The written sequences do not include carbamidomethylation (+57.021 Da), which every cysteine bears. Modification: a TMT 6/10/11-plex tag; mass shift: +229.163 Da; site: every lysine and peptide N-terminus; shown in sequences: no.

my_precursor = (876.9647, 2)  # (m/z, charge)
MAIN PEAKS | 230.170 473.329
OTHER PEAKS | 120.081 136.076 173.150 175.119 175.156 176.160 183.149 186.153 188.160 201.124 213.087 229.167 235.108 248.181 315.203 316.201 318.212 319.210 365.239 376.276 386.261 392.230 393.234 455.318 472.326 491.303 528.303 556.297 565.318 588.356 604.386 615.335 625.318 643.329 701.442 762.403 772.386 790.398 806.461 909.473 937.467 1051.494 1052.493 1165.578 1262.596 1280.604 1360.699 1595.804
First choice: YYSFFDLDPK (99%)
Formula: C80[13C]8H123N13[15N]2O22 | Monoisotopic mass: 1751.9176 Da | Precursor mass error: -1.6 ppm | Explained intensity: 87% | Bonds covered: 9 of 9 | Protein match: Fermitin family homolog 3 (FERMT3, Q86UX7) | Location: 253-262 | Protein's organism: Homo sapiens | Residues the ladder does not order: none
Ions assigned: 376.28 -> y1+ +K | 473.33 -> y2+ +P | 588.36 -> y3+ +D | 701.44 -> y4+ +L | 1360.70 -> y9+ | 393.23 -> b1+ +Y | 556.30 -> b2+ +Y | 643.33 -> b3+ +S | 790.40 -> b4+ +F | 937.47 -> b5+ +F | 1052.49 -> b6+ +D | 1165.58 -> b7+ +L | 1280.60 -> b8+ +D | 455.32 -> y2-H2O+ | 625.32 -> b3-H2O+ | 772.39 -> b4-H2O+ | 1262.60 -> b8-H2O+ | 365.24 -> a1+ | 528.30 -> a2+ | 615.34 -> a3+ | 762.40 -> a4+ | 909.47 -> a5+ | 213.09 -> int. DP | 235.11 -> int. SF | 120.08 -> imm. F | 136.08 -> imm. Y | 230.17 -> whole tag

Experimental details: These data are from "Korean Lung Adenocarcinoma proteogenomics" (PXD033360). Source species: Homo sapiens. Recorded for this sample: material: lung tissue; clinical group: never-smoker lung adenocarcinoma without EGFR or ALK alteration; extract: tryptic peptides, high-pH reversed-phase fraction, global proteome; fraction: 13. The protein sample was treated with trypsin for digestion. These are HCD spectra acquired on Q Exactive.